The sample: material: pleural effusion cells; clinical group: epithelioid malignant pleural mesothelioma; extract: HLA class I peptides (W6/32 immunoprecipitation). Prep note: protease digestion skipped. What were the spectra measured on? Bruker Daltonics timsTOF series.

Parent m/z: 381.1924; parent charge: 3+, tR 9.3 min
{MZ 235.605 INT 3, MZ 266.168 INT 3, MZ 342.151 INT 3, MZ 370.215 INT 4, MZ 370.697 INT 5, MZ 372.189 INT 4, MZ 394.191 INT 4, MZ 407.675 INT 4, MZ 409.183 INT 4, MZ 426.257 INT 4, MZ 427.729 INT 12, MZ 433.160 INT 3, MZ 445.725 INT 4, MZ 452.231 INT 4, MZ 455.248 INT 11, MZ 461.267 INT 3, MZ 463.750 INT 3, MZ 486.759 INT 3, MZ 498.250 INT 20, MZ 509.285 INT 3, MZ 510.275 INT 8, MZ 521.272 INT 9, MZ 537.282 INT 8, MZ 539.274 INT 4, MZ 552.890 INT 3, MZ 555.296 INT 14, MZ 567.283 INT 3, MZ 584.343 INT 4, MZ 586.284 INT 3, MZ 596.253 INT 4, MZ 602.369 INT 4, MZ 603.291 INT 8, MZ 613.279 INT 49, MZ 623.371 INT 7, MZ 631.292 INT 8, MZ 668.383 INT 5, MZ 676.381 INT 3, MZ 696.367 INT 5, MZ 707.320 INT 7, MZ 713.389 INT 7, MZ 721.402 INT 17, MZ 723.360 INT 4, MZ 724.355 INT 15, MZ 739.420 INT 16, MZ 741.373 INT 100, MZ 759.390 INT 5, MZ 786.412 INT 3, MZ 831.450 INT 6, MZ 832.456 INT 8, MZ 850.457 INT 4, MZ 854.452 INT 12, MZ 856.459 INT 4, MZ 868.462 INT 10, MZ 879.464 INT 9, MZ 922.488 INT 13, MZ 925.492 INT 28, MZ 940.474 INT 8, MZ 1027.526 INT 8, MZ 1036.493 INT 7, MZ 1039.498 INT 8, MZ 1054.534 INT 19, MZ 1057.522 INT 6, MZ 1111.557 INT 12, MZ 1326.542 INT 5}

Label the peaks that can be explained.
* 342.151 = y2+
* 498.250 = y3+
* 613.279 = y4+
* 741.373 = y5+
* 854.452 = y6+
* 427.729 = y6++
* 925.492 = y7+
* 1054.534 = y8+
* 596.253 = y4-NH3+
* 723.360 = y5-H2O+
* 724.355 = y5-NH3+
* 409.183 = DRH internal
* 537.282 = KDRH internal

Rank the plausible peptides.
SEALKDRHW [high]

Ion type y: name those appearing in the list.
y2, y3, y4, y5, y6, y7 and y8.

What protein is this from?
Cytoplasmic dynein 1 heavy chain 1 (DYNC1H1, Q14204), residues 1405 to 1413.

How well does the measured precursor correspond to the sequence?
Taking 381.1965 as the calculated m/z, the error equals -10.7 ppm.

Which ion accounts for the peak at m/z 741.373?
m/z 741.373 is due to y5+, that is, the last 5 residues (KDRHW), charge 1+.